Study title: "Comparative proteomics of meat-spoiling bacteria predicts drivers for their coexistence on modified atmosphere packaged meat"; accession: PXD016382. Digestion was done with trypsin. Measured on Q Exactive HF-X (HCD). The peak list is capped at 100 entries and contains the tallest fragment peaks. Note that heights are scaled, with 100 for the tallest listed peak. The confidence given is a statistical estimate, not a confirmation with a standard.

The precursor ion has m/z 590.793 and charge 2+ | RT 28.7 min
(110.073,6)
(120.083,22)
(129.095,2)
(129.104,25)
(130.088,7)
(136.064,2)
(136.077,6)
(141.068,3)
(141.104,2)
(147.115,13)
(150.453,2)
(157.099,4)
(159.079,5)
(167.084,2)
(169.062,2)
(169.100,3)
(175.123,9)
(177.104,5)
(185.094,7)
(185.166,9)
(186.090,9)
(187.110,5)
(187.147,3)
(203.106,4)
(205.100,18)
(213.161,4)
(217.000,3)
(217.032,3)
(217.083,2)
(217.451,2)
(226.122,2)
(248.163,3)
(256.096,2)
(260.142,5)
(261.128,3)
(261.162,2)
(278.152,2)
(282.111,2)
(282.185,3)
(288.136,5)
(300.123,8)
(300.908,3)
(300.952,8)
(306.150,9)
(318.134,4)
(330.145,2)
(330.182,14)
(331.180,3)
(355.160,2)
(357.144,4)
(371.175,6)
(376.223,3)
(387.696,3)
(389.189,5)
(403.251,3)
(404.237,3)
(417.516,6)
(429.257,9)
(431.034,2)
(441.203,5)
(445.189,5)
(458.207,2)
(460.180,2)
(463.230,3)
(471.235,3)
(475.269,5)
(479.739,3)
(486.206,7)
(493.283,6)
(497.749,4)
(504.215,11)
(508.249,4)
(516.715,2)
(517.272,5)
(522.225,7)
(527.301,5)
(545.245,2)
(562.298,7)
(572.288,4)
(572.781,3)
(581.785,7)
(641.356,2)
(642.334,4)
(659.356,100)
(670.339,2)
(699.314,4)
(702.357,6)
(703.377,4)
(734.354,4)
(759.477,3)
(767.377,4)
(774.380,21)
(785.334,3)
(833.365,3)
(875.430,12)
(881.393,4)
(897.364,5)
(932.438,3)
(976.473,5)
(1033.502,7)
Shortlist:
  FGTTDPSATQR: confident
PTMs: none
Theoretical neutral mass: 1179.5520 Da
Matched intensity: 53%
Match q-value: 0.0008
Taxon: Carnobacterium maltaromaticum
Order taken from the database: A8-Q10
Peak labels:
mz,ion
175.123,y1
475.269,y4
562.298,y5
659.356,y6
330.182,y6^2
774.380,y7
387.696,y7^2
875.430,y8
976.473,y9
1033.502,y10
205.100,b2
306.150,b3
522.225,b5
642.334,y6-NH3
479.739,y9-H2O^2
508.249,y10-H2O^2
288.136,b3-H2O
389.189,b4-H2O
504.215,b5-H2O
177.104,a2
278.152,a3
581.785,p-H2O^2
141.068,int. GT-H2O
157.099,int. PS-CO
159.079,int. GT
167.084,int. PS-H2O
185.094,int. PS
203.106,int. TT
217.083,int. TD
282.111,int. DPS-H2O
300.123,int. DPS
318.134,int. TTD
120.083,Imm-F